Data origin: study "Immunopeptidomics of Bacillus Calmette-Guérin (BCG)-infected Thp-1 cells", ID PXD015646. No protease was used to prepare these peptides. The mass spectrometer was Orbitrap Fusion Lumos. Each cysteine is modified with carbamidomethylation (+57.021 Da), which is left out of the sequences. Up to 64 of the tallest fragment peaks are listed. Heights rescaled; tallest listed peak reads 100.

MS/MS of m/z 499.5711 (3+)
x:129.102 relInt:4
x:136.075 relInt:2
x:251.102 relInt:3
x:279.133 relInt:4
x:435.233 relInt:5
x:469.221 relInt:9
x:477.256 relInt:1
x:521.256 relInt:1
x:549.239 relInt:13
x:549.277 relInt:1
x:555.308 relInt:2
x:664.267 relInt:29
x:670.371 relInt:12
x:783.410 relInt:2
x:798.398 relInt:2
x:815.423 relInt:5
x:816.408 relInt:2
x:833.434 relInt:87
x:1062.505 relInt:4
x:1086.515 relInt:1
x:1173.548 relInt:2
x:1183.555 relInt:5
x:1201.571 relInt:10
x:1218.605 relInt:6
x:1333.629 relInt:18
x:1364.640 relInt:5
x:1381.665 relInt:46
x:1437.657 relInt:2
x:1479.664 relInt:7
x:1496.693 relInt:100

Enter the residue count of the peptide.
Its length is 11 residues.

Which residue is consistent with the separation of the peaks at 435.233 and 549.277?
Here the gap is 114.044, a match for asparagine (N) with its residue mass of 114.043.

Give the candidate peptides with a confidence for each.
DYRNDQRNRPY
Estimated probability: 99%

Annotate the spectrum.
279.133,y2 +PY
435.233,y3 +R
549.277,y4 +N
833.434,y6 +QR
1062.505,y8 +ND
1218.605,y9 +R
1381.665,y10 +Y
549.239,b4
664.267,b5 +D
816.408,y6-17
1201.571,y9-17
1364.640,y10-17
251.102,a2
1496.693,prec
555.308,internal-QRNR
136.075,imm Y

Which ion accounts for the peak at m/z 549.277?
You are looking at y4 at m/z 549.277, which corresponds to the last 4 residues (NRPY), charge 1+.